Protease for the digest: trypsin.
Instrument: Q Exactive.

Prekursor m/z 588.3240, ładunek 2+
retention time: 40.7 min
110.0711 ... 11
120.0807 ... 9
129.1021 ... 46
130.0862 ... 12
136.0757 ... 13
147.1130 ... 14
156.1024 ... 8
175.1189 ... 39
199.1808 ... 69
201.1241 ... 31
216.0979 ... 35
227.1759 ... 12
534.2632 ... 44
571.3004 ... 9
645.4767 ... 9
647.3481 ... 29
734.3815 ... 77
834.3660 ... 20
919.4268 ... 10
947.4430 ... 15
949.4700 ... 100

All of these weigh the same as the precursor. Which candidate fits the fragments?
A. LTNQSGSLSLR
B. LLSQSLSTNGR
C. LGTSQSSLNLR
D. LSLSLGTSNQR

Candidate B, LLSQSLSTNGR. Count the b and y ions that match: 1 for A, 6 for B, 1 for C and 2 for D.

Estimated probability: 99%
Matched peaks: y1+ = 175.1189, a2+ = 199.1808, int LS = 201.1241, int SQ = 216.0979, b2+ = 227.1759, y5+ = 534.2632, y6+ = 647.3481, y7+ = 734.3815, y9+ = 949.4700